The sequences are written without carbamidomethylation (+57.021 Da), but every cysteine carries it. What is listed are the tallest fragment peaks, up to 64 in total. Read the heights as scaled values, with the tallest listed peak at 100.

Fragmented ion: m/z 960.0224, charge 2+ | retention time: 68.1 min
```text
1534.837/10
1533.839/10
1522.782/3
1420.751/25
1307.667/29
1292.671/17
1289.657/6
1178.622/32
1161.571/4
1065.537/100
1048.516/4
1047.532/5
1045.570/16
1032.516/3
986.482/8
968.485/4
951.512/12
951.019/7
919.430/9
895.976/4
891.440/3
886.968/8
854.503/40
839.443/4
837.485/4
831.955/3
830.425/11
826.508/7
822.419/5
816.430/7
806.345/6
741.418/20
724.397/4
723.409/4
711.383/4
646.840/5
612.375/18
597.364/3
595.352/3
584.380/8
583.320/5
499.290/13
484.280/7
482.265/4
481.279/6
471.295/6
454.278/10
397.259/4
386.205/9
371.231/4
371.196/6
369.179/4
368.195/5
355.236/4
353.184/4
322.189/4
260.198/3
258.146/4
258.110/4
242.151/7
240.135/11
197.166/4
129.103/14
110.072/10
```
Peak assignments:
imm. H: 110.072
y1-H2O: 129.103
b2-H2O: 240.135
QL internal: 242.151
EQ internal: 258.110
b2: 258.146
y2: 260.198
EQL-H2O internal: 353.184
QLL internal: 355.236
b3-H2O: 368.195
b3-NH3: 369.179
EQL internal: 371.196
b3: 386.205
y3: 397.259
y4: 454.278
a4: 471.295
b4-H2O: 481.279
b4-NH3: 482.265
EQLL internal: 484.280
b4: 499.290
y5: 583.320
a5: 584.380
b5-NH3: 595.352
b5: 612.375
y6: 711.383
b6-H2O: 723.409
b6-NH3: 724.397
b6: 741.418
y7-NH3: 822.419
a7: 826.508
b14++: 830.425
y7: 839.443
b7: 854.503
b15++: 886.968
y15++: 895.976
precursor-H2O++: 951.019
precursor-NH3++: 951.512
y8: 968.485
y9-H2O: 1047.532
y9-NH3: 1048.516
y9: 1065.537
y10: 1178.622
y11-H2O: 1289.657
y11: 1307.667
y12: 1420.751
b13: 1522.782
y13: 1533.839
y13 M+1: 1534.837
Suggested sequence: KEQLLELPEQQEGHLK, very high, 99%
Formula: C84H139N23O28
Mass error: +7.4 ppm
Matched intensity: 84%
Organism: Homo sapiens
Precursor neutral mass: 1918.030 Da

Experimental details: Source species: Homo sapiens. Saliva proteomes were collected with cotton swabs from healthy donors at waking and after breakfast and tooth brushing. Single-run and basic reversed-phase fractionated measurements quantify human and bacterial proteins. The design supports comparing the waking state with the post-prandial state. The sample: material: saliva; clinical group: healthy. The digesting enzyme was trypsin. Frag. method: HCD.